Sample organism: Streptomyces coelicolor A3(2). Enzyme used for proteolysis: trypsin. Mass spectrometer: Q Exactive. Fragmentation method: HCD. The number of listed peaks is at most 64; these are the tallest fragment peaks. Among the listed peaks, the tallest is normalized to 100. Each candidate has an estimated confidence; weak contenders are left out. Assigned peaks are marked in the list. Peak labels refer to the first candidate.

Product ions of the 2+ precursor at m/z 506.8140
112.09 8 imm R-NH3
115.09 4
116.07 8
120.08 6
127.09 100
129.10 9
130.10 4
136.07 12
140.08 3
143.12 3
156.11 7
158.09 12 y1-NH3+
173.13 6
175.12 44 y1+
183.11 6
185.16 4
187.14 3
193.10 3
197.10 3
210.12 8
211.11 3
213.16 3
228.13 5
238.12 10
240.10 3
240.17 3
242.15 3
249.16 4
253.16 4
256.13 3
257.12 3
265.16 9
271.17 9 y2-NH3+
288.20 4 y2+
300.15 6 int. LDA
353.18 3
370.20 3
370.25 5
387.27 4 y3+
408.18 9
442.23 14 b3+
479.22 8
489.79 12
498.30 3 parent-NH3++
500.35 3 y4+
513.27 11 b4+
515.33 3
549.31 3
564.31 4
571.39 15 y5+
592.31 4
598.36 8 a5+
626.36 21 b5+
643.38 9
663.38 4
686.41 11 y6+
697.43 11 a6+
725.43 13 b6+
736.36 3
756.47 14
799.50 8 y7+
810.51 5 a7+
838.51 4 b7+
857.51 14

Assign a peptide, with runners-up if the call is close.
[Carbamidomethyl]-RLDALVLR
ID confidence: fairly confident, 85%
Alternatives: nothing close

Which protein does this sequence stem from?
Small ribosomal subunit protein uS4 (rpsD, Q9KXP5), residues 93 to 100.

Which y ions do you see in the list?
y1, y2, y3, y4, y5, y6 and y7.

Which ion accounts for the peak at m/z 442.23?
The ion b3+ accounts for m/z 442.23: the first 3 residues (RLD), charge 1+.